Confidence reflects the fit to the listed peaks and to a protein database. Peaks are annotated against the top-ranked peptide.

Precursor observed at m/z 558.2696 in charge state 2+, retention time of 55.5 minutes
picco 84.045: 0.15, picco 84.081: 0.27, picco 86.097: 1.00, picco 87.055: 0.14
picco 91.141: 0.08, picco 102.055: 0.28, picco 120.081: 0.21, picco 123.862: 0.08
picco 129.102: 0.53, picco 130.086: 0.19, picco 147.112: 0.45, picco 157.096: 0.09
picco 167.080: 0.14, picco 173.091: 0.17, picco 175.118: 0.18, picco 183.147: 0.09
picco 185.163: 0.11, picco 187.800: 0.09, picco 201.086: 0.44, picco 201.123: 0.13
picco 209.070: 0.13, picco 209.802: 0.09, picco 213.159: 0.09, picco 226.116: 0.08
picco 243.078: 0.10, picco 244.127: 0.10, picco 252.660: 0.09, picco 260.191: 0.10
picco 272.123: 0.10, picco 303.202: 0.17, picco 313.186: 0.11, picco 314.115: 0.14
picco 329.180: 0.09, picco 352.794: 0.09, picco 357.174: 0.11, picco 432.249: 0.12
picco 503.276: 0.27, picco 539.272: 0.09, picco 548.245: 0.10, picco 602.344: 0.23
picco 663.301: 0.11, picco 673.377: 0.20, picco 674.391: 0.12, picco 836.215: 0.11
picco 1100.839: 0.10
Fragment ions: 84.045 (a1) | 84.081 (imm. K-NH3) | 102.055 (imm. E) | 129.102 (y1-H2O) | 130.086 (y1-NH3) | 147.112 (y1) | 243.078 (b2) | 272.123 (AEA internal) | 303.202 (y3) | 314.115 (b3) | 357.174 (VAEG internal) | 432.249 (y4) | 503.276 (y5) | 602.344 (y6) | 673.377 (y7)
Suggested sequence: (pyro)-QMAEAVAEGVK [99%]
PTMs: cyclisation to pyroglutamate on the N-terminus
Precursor mass error: -7.4 ppm
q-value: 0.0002
Protein match: NAD(P)H:quinone oxidoreductase WrbA (wrbA, A0A0K2GHB0)
Location: 55-65
Species: Nitrospira moscoviensis
Observed mass: 1114.525 Da
Order taken from the database: Q1-M2, G9-V10

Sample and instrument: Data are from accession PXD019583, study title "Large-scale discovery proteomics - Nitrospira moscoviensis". The biological source of the sample is Nitrospira moscoviensis. Sample conditions: run type: fraction series; strain: M-1; genome: NZ_CP011801.1; material: cells; medium: NOB mineral salts medium with nitrite; setting: membrane bioreactor, steady state; extract: soluble protein fraction, high pH reversed-phase fractionated; fraction: high pH fraction 2. Proteolysis: trypsin. These spectra were measured on Q Exactive.